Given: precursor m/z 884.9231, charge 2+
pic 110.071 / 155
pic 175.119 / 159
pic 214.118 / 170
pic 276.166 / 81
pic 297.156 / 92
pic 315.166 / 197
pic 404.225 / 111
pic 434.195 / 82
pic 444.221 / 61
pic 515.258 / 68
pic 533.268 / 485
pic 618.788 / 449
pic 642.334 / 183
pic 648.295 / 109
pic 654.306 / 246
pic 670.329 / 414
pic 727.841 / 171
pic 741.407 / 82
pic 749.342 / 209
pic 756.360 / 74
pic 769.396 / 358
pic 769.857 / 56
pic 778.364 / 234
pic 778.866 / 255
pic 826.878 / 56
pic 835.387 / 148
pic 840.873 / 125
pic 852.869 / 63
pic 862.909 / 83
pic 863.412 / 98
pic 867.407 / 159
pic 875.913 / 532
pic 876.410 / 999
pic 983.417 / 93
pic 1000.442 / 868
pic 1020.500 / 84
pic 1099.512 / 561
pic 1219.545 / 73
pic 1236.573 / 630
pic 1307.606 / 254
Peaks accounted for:
y1 +R 175.119
y2 +T 276.166
y3 +Q 404.225
y5 +DE 648.295
y6 +T 749.342
y8 +NH 1000.442
y9 +V 1099.512
y11 +AH 1307.606
y11 2+ 654.306
y12 2+ +F 727.841
y13 2+ +T 778.364
y14 2+ +N 835.387
b2 +VN 214.118
b3 +T 315.166
b5 +FA 533.268
b6 +H 670.329
b7 +V 769.396
b9 +NH 1020.500
b11 +TD 1236.573
b11 2+ 618.788
y8-NH3 983.417
y13-NH3 2+ 769.857
y14-NH3 2+ 826.878
b3-H2O 297.156
b4-H2O 444.221
b5-H2O 515.258
b11-NH3 1219.545
a6 642.334
a7 741.407
p-H2O 2+ 875.913
p-NH3 2+ 876.410
imm(H) 110.071
y13 2+ isotope 778.866
Proposed sequence: VNTFAHVNHTDEQTR [0.99]
Modified residues: none | Observed mass: 1767.832 Da | Residues the ladder does not order: N8-H9

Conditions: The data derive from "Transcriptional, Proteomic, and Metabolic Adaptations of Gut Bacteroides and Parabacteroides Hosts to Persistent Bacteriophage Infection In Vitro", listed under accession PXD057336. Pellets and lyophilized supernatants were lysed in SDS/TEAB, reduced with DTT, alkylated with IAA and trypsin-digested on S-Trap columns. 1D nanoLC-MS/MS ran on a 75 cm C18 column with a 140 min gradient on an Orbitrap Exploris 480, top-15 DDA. enzyme=trypsin. Peptides were fragmented with HCD and the spectra were recorded on Orbitrap Exploris 480.